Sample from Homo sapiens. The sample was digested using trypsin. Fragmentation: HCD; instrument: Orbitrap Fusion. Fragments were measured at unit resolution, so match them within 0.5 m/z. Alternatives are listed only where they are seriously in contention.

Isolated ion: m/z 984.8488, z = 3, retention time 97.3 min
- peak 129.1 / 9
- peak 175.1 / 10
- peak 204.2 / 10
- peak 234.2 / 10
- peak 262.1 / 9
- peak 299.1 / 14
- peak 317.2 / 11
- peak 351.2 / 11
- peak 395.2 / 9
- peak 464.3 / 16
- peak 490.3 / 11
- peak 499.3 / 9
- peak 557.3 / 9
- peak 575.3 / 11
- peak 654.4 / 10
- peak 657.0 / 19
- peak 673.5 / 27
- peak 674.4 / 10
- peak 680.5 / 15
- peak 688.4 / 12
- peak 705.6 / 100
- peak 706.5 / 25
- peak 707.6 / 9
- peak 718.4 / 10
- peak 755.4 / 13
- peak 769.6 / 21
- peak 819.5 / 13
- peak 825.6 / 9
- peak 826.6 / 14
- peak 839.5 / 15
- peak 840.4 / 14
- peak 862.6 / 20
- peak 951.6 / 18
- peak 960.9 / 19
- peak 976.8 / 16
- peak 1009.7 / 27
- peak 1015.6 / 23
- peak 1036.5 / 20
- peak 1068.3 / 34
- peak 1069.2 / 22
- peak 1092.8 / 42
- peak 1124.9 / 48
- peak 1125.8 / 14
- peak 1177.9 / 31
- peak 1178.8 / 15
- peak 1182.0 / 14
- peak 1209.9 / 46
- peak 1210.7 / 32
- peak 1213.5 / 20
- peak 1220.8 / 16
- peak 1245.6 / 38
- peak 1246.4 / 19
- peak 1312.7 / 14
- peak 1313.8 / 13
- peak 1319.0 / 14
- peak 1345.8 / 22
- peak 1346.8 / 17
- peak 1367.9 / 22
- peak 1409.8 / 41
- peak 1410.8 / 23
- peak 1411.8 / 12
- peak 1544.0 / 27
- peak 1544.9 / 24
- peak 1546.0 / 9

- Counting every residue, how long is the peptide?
  28 residues long.

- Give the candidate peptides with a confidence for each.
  {"TTNFAGILSQGLRIAPPEAPVTGYM[Oxidation]FGK": "99%"}

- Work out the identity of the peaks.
  705.6 (b(7) or y(13)²⁺); 1124.9 (y(21)²⁺); 1209.9 (y(23)²⁺); 1409.8 (y(13)); 1245.6 (y(24)²⁺); 1068.3 (y(20)²⁺); 1544.0 (b(15)); 1544.9 (b(15) 13C); 1015.6 (y(9)); 1410.8 (y(13) 13C); 960.9 (y(18)²⁺ or b(19)-H2O²⁺); 657.0 (y(12)²⁺); 951.6 (y(27)³⁺ or y(18)-H2O²⁺); 464.3 (b(4)); 680.5 (b(13)²⁺); 1319.0 (y(25)²⁺); 1312.7 (y(12)); 299.1 (b(3)-H2O); 1313.8 (y(12) 13C); 819.5 (y(7)); 688.4 (b(7)-NH3); 575.3 (b(6)-NH3); 317.2 (b(3)); 351.2 (y(3)); 204.2 (y(2)); 718.4 (y(6)); 175.1 (a(2)); 129.1 (y(1)-H2O)

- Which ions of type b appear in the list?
  b3, b4, b13 and b15.

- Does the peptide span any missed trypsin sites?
  The enzyme failed to cut after R13, giving a count of 1.